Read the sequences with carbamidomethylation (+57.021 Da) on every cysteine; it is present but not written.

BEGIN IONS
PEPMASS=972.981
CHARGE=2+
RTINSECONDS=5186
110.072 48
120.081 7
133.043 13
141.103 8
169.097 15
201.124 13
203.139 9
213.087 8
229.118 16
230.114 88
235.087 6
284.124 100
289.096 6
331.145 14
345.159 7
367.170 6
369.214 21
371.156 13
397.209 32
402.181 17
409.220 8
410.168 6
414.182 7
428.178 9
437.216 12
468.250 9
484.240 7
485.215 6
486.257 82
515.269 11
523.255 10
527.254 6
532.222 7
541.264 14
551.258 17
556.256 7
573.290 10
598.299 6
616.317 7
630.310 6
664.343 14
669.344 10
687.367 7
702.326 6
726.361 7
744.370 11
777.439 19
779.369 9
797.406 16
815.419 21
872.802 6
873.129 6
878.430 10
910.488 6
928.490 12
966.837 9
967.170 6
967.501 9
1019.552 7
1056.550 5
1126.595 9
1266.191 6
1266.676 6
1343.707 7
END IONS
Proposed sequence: ALCGLTAGAIGACVGSPADLA [very strong]
Theoretical neutral mass: 1943.9445 Da
Matched intensity: 55%
Protein's organism: Marchantia polymorpha
Neutral mass: 1943.947 Da
Ion assignments: 284.124 -> int PAD, 230.114 -> int TAG, 486.257 -> y5, 397.209 -> int PADL, 402.181 -> b4, 797.406 -> b9-H2O, 331.145 -> int LCG, 133.043 -> C(cam) immonium, 371.156 -> int SPAD, 928.490 -> b10, 744.370 -> b8, 515.269 -> b5, 669.344 -> b7-H2O, 573.290 -> y6, 468.250 -> y5-H2O, 203.139 -> y2, 967.501 -> b11-H2O, 726.361 -> b8-H2O, 345.159 -> b3, 616.317 -> b6, 910.488 -> b10-H2O, 598.299 -> b6-H2O, 289.096 -> int GAC, 630.310 -> y7, 1056.550 -> b12

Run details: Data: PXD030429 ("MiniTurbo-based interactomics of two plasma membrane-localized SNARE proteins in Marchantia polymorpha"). Sample source (organism): Marchantia polymorpha. Protease: trypsin. Spectra from Q Exactive, fragmentation method HCD.